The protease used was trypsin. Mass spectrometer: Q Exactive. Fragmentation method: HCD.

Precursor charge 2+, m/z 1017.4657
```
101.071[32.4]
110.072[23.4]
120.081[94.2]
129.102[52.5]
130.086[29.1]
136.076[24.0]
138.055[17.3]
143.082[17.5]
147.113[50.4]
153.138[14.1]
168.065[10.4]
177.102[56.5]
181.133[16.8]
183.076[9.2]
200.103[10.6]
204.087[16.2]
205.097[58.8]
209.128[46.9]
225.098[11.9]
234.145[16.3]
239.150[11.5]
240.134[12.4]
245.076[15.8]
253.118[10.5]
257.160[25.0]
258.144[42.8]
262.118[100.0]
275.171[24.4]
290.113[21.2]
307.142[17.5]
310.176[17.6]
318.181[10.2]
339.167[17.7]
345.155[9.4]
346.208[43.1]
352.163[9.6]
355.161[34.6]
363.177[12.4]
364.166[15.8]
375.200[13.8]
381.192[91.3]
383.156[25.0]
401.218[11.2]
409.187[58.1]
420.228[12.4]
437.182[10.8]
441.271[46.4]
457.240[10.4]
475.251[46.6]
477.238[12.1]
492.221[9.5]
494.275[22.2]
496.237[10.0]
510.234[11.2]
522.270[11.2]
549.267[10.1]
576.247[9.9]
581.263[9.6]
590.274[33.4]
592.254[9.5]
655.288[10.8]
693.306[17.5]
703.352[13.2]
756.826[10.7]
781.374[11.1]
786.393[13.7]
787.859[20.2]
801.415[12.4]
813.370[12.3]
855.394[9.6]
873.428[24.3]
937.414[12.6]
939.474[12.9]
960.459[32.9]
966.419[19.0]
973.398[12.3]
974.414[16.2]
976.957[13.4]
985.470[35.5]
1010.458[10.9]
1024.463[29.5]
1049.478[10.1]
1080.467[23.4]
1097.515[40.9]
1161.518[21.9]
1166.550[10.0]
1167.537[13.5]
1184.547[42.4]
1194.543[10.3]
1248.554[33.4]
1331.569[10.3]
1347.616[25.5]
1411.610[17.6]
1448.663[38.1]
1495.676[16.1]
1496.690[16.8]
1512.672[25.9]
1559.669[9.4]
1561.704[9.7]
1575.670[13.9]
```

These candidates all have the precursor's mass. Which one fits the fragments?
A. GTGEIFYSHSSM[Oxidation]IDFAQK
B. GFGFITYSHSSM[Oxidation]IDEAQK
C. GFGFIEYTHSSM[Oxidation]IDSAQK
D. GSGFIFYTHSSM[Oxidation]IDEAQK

Choice B, GFGFITYSHSSM[Oxidation]IDEAQK. Count the b and y ions that match: 5 for A, 27 for B, 10 for C and 17 for D.

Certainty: 99%
Peak labels:
101.071  Q immonium
110.072  H immonium
120.081  F immonium
129.102  y1-H2O
130.086  y1-NH3
136.076  Y immonium
147.113  y1
177.102  a2
200.103  AQ internal
205.097  b2
225.098  SH internal
245.076  DE internal
257.160  y2-H2O
258.144  y2-NH3
262.118  b3
275.171  y2
318.181  GFI internal
346.208  y3
352.163  FGF internal
381.192  a4
409.187  b4
457.240  y4-H2O
475.251  y4
494.275  a5
522.270  b5
549.267  b10++
581.263  y10++
590.274  y5
703.352  y6
756.826  y13++
781.374  y14-CH4SO++
786.393  b7
813.370  y14++
855.394  b8-H2O
873.428  b8
937.414  y8
960.459  y9-CH4SO
985.470  prec-CH4SO++
1010.458  b9
1024.463  y9
1097.515  b10
1161.518  y10
1184.547  b11
1248.554  y11
1331.569  b12
1347.616  y12-CH4SO
1411.610  y12
1448.663  y13-CH4SO
1495.676  b14-CH4SO
1496.690  b14-CH4SO isotope
1512.672  y13
1559.669  b14